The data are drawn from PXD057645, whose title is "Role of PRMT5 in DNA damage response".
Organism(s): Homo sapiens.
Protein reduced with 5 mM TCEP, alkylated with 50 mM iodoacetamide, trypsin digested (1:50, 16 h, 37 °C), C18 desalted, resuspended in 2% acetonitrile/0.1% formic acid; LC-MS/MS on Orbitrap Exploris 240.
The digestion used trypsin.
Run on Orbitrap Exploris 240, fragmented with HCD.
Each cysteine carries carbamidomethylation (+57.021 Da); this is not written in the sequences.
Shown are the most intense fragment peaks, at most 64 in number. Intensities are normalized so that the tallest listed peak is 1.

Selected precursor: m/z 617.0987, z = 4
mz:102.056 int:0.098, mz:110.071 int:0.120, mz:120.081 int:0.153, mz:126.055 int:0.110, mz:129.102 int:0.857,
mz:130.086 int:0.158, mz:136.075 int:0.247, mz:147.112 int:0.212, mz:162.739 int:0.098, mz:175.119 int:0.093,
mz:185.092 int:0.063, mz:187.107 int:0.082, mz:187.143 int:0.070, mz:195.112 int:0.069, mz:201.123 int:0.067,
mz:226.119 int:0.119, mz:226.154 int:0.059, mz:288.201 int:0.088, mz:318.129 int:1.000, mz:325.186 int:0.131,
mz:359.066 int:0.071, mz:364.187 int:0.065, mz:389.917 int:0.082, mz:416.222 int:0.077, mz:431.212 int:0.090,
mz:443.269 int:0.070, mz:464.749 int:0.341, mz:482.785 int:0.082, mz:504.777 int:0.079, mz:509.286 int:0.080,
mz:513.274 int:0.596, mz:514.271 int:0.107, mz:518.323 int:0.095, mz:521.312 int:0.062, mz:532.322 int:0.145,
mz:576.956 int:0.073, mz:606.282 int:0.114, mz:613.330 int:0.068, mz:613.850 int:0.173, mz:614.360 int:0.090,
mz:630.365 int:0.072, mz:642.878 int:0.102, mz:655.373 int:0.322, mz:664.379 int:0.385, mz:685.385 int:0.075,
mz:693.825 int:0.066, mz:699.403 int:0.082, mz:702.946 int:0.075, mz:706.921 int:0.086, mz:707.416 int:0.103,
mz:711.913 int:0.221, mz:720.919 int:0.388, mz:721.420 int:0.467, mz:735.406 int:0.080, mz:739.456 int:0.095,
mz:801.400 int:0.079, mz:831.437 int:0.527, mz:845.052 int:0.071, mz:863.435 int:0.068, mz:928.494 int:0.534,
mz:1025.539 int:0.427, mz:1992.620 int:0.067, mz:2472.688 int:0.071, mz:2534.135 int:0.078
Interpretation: TKGRPKAPQVYTIPPPKEQMAK (confident)
Modified residues: none
Molecular formula: C111H185N31O30S
Mass error: +1.3 ppm
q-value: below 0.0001
Measured neutral mass: 2464.366 Da
Order not fixed by the main ion series: T1-R4, P5-A7, P8-Q9, P16-K17, E18-A21
Marked peaks: y1-H2O = 129.102, y9++ = 513.274, y8 = 928.494, y7 = 831.437, b13++ 13C = 721.420, y9 = 1025.539, b13++ = 720.919, b12++ = 664.379, y8++ = 464.749, b12-H2O++ = 655.373, imm Y = 136.075, b13-H2O++ = 711.913, y1 = 147.112, b11++ = 613.850, y1-NH3 = 130.086, b10++ = 532.322, PQV internal = 325.186, PQ internal = 226.119, y5 = 606.282, imm E = 102.056, b7 = 739.456, b9++ = 482.785, y7++ = 416.222, b4 = 443.269, PP internal = 195.112, y2-NH3 = 201.123, VYT internal = 364.187, PK internal = 226.154